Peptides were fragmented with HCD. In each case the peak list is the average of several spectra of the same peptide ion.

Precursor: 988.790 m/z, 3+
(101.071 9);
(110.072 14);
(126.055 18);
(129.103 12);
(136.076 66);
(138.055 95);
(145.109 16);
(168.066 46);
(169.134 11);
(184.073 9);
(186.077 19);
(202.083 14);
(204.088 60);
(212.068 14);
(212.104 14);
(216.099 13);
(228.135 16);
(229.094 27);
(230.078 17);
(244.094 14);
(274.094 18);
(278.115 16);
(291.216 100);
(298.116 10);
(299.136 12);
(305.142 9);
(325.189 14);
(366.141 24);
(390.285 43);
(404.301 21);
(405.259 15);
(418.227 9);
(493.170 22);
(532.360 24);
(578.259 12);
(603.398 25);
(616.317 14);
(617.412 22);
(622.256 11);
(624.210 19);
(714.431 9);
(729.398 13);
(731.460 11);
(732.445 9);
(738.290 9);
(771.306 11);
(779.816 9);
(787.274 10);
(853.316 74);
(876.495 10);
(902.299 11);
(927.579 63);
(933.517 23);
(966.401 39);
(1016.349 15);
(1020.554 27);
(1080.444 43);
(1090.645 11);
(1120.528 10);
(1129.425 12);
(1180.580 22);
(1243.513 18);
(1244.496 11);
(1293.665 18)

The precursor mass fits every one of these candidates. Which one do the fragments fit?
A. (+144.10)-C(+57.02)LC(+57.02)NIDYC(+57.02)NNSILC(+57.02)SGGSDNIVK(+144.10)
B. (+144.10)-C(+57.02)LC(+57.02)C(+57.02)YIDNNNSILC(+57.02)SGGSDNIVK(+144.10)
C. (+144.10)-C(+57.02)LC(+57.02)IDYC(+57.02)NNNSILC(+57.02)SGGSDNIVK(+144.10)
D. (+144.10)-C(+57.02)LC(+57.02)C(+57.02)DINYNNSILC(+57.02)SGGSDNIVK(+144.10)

D - (+144.10)-C(+57.02)LC(+57.02)C(+57.02)DINYNNSILC(+57.02)SGGSDNIVK(+144.10).

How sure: very strong
Peak labels:
m/z 291.216: y1+
m/z 390.285: y2+
m/z 617.412: y4+
m/z 732.445: y5+
m/z 876.495: y7+
m/z 933.517: y8+
m/z 1020.554: y9+
m/z 1180.580: y10+
m/z 1293.665: y11+
m/z 305.142: b1+
m/z 418.227: b2+
m/z 578.259: b3+
m/z 738.290: b4+
m/z 853.316: b5+
m/z 966.401: b6+
m/z 1080.444: b7+
m/z 1243.513: b8+
m/z 714.431: y5-H2O+
m/z 184.073: internal SGG-H2O
m/z 202.083: internal SGG
m/z 136.076: Y immonium
m/z 145.109: tag ion
m/z 1244.496: b8+ iso1